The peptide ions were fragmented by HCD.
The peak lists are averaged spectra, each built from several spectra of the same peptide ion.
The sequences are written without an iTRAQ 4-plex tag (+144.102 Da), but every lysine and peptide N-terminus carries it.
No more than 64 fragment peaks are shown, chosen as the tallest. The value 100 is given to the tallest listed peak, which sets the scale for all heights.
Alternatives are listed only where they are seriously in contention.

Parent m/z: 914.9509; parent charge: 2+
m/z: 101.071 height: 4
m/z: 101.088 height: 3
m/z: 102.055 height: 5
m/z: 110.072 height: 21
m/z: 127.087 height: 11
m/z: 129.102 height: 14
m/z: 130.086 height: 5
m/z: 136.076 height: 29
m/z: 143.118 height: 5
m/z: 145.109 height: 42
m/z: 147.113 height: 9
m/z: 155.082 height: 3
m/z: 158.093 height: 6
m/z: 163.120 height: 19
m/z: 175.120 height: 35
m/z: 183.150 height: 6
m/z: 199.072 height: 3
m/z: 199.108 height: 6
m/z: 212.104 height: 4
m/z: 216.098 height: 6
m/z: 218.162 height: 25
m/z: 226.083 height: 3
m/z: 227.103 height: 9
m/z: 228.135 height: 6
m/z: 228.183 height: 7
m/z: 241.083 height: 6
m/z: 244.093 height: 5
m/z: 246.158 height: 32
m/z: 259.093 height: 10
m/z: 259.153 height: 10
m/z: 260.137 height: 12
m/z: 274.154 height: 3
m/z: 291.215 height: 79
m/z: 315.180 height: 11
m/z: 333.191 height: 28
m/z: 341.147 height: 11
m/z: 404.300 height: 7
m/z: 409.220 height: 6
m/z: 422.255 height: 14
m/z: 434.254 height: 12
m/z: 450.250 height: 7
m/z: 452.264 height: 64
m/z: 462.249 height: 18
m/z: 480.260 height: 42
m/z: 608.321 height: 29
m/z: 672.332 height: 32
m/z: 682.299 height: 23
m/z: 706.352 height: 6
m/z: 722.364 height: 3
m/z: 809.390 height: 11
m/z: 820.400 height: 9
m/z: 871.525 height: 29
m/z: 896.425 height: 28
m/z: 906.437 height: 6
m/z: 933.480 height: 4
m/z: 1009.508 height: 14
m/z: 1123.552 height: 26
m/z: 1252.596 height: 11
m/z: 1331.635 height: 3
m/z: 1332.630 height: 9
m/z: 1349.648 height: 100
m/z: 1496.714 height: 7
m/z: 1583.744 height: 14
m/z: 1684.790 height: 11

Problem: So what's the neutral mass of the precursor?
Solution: Take the m/z, subtract 1.00728, multiply what remains by 2, and you get 1827.887 Da.

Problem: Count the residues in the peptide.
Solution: 15 residues.

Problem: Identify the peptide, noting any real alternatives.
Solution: TSFPENLSSNAQYAR, 0.99

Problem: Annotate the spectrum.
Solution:
1349.648  y12
452.264  a3
480.260  b3
145.109  whole tag
175.120  y1
246.158  b1
608.321  y5
136.076  Imm-Y
896.425  y8
333.191  b2
1123.552  y10
218.162  a1
462.249  b3-H2O
1009.508  y9
1583.744  b13
1252.596  y11
341.147  internal PEN
315.180  b2-H2O
809.390  y7
227.103  internal PE
820.400  b6
1332.630  y12-NH3
1496.714  y13
199.108  internal PE-CO
906.437  p-NH3^2
409.220  y3
228.135  internal NL
216.098  internal EN-CO
706.352  b5
158.093  y1-NH3
244.093  internal EN
102.055  Imm-E
933.480  b7
101.071  Imm-Q
1331.635  y12-H2O
226.083  internal EN-H2O
722.364  y6

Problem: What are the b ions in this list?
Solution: b1, b2, b3, b5, b6, b7 and b13.

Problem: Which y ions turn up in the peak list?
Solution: y1, y3, y5, y6, y7, y8, y9, y10, y11, y12 and y13.